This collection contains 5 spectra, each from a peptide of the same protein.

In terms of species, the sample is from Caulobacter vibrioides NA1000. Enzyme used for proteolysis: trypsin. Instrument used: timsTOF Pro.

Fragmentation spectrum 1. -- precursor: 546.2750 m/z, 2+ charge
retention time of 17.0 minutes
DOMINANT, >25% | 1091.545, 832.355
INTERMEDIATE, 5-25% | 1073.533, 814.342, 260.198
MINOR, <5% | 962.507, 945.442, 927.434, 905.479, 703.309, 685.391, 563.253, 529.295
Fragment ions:
- parent, 1091.545
- b8, 832.355
- b8-H2O, 814.342
- y2, 260.198
- b9, 945.442
- y5, 529.295
- y9, 962.507
- b5, 563.253
- y8, 905.479
- y6, 685.391
- b9-H2O, 927.434
Peptide candidates: {"EGGYRPGDLK": "99%"}

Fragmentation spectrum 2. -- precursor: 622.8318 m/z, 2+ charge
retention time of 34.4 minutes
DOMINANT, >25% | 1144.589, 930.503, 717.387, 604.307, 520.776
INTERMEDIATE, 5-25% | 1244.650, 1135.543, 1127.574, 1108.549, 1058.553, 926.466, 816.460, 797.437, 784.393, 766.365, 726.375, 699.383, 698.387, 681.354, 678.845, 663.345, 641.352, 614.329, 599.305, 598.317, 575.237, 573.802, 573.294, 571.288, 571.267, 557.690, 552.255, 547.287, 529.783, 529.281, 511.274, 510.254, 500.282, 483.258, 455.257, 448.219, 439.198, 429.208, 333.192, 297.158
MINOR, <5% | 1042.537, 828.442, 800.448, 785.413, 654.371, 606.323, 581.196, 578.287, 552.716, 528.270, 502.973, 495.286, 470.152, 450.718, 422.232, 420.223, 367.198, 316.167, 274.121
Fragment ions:
- y6, 717.387
- y5, 604.307
- y8, 930.503
- y9-H2O++, 520.776
- y3, 448.219
- y7, 816.460
- b4, 429.208
- y10-H2O, 1127.574
- a5, 500.282
- y9, 1058.553
- b6, 641.352
- y9++, 529.783
- y2, 333.192
- parent-NH3++, 614.329
- y4-H2O, 529.281
- b7-NH3, 681.354
- y4, 547.287
- b3-H2O, 297.158
- b8, 797.437
- y6-H2O, 699.383
- y10++, 573.294
- int. QNVL, 455.257
- b7, 698.387
- b5, 528.270
- y2-NH3, 316.167
Peptide candidates: {"VSQNVLGVDWK": "99%"}

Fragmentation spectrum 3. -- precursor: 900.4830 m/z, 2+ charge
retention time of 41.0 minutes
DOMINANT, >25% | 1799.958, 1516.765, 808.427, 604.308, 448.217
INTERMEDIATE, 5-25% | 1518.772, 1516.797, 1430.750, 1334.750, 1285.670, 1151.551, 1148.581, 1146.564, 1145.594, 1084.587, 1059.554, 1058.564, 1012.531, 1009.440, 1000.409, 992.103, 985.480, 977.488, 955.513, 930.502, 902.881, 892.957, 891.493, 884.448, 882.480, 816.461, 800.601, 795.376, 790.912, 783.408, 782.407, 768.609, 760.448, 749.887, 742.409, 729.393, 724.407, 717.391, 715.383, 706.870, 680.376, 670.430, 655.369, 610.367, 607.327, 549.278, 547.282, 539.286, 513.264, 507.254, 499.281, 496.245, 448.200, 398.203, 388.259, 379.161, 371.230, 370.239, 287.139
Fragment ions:
- parent, 1799.958
- y5, 604.308
- y3, 448.217
- y14, 1516.765
- y15++, 808.427
- y6, 717.391
- b5, 499.281
- b7, 655.369
- y9, 1058.564
- y10, 1145.594
- y13++, 715.383
- y8, 930.502
- y4, 547.282
- parent-H2O++, 891.493
- y14-H2O++, 749.887
- b4, 371.230
- y7, 816.461
- y13-NH3++, 706.870
- b6-NH3, 539.286
- b8-H2O, 724.407
- b8, 742.409
- b14-H2O, 1334.750
Peptide candidates: {"ALVSQGVSQNVLGVDWK": "99%"}

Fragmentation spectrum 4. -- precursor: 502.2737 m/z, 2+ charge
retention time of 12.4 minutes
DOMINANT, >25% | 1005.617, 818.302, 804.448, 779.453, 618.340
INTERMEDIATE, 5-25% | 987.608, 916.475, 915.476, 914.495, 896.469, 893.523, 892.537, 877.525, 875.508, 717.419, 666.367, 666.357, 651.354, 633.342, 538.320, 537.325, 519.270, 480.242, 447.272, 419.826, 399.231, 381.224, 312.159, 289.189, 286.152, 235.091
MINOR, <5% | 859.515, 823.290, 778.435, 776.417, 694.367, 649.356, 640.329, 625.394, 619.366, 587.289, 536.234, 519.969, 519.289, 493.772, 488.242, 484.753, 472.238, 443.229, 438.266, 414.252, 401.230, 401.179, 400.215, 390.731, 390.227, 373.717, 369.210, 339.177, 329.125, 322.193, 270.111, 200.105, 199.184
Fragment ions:
- y8, 804.448
- y6, 618.340
- y5, 519.270
- y7, 717.419
- y3, 289.189
- y9-H2O, 914.495
- y9-NH3, 915.476
- b2, 200.105
- b3-NH3, 270.111
- y4-H2O, 400.215
Peptide candidates: {"AQSVVTEAAK": "99%"}

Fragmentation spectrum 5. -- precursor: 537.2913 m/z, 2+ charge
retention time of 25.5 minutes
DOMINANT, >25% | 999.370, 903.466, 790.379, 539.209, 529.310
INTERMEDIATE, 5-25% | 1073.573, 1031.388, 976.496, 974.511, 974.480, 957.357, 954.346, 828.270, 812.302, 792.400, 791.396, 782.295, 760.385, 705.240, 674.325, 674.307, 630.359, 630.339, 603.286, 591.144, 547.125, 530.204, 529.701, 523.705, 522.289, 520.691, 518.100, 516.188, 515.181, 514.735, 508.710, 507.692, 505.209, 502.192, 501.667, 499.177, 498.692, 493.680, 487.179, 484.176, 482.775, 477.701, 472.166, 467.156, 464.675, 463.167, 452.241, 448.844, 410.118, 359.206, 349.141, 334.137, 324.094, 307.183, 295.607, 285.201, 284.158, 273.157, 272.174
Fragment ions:
- y5, 529.310
- y8, 903.466
- y6, 630.359
- parent, 1073.573
- y9, 974.511
- y8++, 452.241
Peptide candidates: {"VALC[Carbamidomethyl]TPGVTR": "99%"}

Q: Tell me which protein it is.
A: Outer membrane protein (CCNA_03609, A0A0H3CCM9).

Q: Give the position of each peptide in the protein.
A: EGGYRPGDLK (84-93), VALCTPGVTR (105-114), AQSVVTEAAK (310-319), ALVSQGVSQNVLGVDWK (358-374), VSQNVLGVDWK (364-374).

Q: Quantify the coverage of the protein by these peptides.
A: The peptides include 47 of the 401 residues of the protein (12%).